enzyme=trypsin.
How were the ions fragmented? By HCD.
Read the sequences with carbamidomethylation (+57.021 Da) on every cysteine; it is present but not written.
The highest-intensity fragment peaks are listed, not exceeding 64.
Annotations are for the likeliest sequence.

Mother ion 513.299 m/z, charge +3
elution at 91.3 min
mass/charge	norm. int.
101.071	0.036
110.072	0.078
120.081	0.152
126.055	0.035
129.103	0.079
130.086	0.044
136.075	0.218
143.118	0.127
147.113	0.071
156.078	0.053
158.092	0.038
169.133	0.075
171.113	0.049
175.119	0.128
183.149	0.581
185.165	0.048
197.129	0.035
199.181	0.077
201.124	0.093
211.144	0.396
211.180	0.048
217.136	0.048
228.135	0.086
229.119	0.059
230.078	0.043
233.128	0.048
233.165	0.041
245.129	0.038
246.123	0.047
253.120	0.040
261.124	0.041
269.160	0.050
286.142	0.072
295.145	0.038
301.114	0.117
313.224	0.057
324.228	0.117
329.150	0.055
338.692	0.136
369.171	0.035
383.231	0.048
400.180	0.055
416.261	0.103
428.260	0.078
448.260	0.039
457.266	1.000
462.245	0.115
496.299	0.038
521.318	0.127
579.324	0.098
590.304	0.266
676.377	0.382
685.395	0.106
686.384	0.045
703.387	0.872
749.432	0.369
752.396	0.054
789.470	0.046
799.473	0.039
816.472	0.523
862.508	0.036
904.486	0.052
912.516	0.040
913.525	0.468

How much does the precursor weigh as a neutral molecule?
1536.875 Da, where the mass equals 3 times (m/z − 1.00728).

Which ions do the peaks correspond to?
y1 175.119, y3 416.261, y4 579.324, y5 676.377, y5^2 338.692, y7 904.486, b5 521.318, b7 749.432, b8 862.508, y1-17 158.092, int. PII 324.228, Imm-Q 101.071, Imm-Y 136.075

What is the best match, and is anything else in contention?
  GRPPIIDLPYIQR (secure, 99%)

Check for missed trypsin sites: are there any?
Missed cleavages: none.

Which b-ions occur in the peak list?
b5, b7 and b8.

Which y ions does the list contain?
y1, y3, y4, y5 and y7.